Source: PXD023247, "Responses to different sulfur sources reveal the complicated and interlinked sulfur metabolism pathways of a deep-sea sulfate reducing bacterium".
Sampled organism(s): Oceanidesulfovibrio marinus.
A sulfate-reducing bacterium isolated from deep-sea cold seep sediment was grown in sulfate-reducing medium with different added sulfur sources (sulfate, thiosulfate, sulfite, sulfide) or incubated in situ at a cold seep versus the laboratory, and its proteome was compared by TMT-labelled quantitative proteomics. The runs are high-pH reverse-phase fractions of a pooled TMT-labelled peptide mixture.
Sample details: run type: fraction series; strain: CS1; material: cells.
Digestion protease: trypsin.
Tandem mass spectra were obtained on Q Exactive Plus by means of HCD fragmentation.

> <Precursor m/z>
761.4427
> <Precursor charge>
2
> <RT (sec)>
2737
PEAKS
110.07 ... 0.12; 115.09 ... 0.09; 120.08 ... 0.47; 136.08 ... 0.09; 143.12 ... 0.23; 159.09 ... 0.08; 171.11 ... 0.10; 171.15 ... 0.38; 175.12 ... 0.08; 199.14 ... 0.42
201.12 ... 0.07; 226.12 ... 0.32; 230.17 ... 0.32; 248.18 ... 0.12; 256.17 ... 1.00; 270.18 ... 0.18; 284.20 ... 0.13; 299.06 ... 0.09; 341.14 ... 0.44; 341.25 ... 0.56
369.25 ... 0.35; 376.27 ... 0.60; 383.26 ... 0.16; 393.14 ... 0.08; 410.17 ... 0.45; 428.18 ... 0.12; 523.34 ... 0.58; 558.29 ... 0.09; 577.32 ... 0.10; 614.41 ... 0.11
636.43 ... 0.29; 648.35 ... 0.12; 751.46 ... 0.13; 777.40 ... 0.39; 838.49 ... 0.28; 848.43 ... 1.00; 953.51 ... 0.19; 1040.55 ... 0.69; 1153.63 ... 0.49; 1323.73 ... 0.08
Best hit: VVGIISDSDIFK[TMT6plex] (prob. 0.99)
Mods: a TMT 6/10/11-plex tag on K12 | Molecular formula: C67[13C]4H117N14[15N]O21 | Monoisotopic mass: 1520.8653 Da | Precursor mass error: +3.6 ppm | Source protein: CBS domain-containing protein (DQK91_10005, A0A6P1ZHV5) | Protein positions: 119-130 | Taxon: Oceanidesulfovibrio marinus | Measured neutral mass: 1520.871 Da | Residues the ladder does not order: none
Explained peaks: [(256.17, "b3"), (1040.55, "y7"), (376.27, "y1"), (523.34, "y2"), (341.25, "a4"), (1153.63, "y8"), (120.08, "Imm-F"), (199.14, "b2"), (171.15, "a2"), (369.25, "b4"), (230.17, "tag ion"), (636.43, "y3"), (838.49, "y5"), (143.12, "internal GI-CO"), (953.51, "y6"), (270.18, "internal VGI"), (383.26, "internal VGII"), (284.20, "internal GII"), (751.46, "y4"), (577.32, "y8²⁺"), (171.11, "internal GI"), (1323.73, "y10"), (201.12, "internal IS")]